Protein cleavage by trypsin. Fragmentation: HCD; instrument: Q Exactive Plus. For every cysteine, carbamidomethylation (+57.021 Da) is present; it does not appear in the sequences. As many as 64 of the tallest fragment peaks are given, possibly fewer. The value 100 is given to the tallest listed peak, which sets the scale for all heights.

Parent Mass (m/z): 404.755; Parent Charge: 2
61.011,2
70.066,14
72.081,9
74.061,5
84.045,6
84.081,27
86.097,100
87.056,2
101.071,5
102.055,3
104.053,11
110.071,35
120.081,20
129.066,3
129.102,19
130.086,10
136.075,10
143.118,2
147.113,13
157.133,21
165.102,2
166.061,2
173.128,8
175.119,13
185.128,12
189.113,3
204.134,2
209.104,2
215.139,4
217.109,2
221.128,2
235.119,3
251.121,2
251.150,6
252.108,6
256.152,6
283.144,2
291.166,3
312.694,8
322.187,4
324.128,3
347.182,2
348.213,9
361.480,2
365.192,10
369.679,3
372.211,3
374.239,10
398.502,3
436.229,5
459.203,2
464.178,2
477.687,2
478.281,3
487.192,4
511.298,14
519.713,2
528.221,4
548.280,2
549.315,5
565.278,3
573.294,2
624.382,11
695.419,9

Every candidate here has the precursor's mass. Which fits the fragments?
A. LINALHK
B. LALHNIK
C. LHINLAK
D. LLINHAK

(B)
Matching b and y ions: 3 for A, 10 for B, 5 for C and 3 for D.

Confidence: confident
Labelled peaks: 84.081 (imm(K-NH3)) | 86.097 (imm(L/I)) | 87.056 (imm(N)) | 110.071 (imm(H)) | 129.102 (y1-H2O+) | 130.086 (y1-NH3+) | 147.113 (y1+) | 157.133 (a2+) | 185.128 (b2+) | 251.150 (internal-LH) | 252.108 (internal-HN) | 256.152 (y4++) | 312.694 (y5++) | 322.187 (internal-ALH) | 348.213 (y6++) | 365.192 (internal-LHN) | 374.239 (y3+) | 436.229 (internal-ALHN) | 511.298 (y4+) | 549.315 (b5+) | 624.382 (y5+) | 695.419 (y6+)